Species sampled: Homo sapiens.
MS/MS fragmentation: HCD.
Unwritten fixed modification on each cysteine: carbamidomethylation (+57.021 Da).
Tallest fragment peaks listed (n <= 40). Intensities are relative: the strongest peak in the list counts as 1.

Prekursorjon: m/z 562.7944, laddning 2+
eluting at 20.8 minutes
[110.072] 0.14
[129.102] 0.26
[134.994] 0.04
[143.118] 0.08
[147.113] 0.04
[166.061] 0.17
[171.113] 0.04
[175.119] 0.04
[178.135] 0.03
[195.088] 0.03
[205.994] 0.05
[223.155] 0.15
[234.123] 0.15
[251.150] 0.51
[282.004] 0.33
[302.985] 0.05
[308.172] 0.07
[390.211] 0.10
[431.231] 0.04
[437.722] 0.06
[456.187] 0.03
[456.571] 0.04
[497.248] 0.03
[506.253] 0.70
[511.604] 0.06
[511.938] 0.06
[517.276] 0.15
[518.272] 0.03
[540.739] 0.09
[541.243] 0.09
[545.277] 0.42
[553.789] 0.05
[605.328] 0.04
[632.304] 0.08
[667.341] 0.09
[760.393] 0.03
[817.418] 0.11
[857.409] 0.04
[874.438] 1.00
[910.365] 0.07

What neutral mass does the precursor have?
Taking the proton mass 1.00728 off the m/z and then multiplying by 2 gives 1123.574 Da.

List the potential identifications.
LHGGKDSASPR
P(correct): 0.99
Alternative assignments: nothing close

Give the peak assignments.
110.07 imm. H | 175.12 y(1) | 195.09 internal-HG | 223.16 a(2) | 251.15 b(2) | 308.17 b(3) | 437.72 y(9)++ | 497.25 y(10)-H2O++ | 506.25 y(10)++ | 517.28 y(5) | 553.79 precursor-H2O++ | 632.30 y(6) | 760.39 y(7) | 817.42 y(8) | 857.41 y(9)-NH3 | 874.44 y(9)

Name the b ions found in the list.
b2 and b3.

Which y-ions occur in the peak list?
y1, y5, y6, y7, y8, y9 and y10.

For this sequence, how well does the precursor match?
Theoretical m/z = 562.7940, thus error = +0.7 ppm.

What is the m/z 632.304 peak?
The ion at m/z 632.304 is y(6), corresponding to the last 6 residues (DSASPR), charge 1+.